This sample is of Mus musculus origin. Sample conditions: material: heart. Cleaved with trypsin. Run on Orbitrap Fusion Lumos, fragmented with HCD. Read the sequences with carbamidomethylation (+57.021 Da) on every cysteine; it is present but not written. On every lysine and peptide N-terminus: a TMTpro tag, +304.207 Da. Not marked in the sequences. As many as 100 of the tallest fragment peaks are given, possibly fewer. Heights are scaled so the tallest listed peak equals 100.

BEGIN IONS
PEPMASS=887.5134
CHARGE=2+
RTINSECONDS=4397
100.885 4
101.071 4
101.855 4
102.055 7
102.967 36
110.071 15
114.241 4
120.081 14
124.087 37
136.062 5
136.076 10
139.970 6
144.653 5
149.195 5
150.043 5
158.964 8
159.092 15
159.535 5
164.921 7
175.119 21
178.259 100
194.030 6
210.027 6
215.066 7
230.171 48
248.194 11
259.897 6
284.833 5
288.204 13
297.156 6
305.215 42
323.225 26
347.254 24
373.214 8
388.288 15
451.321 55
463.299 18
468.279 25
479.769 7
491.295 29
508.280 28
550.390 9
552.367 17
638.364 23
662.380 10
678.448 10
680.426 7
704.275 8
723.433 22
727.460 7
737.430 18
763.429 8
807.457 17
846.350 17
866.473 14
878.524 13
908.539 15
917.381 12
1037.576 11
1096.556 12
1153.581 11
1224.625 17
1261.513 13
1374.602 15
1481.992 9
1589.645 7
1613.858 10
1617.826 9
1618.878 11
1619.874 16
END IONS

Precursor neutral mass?
A neutral mass of 1773.012 Da follows from (m/z − 1.00728) × 2.

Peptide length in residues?
The peptide has 10 residues.

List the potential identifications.
WFVETEGAVK
Estimated confidence: 0.90

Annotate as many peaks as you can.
[(102.055, "E immonium"), (120.081, "F immonium"), (159.092, "W immonium"), (305.215, "cleaved tag"), (451.321, "y1"), (463.299, "a1"), (491.295, "b1"), (550.390, "y2"), (638.364, "b2"), (678.448, "y4"), (737.430, "b3"), (866.473, "b4"), (908.539, "y6"), (1037.576, "y7"), (1096.556, "b6"), (1153.581, "b7"), (1224.625, "b8")]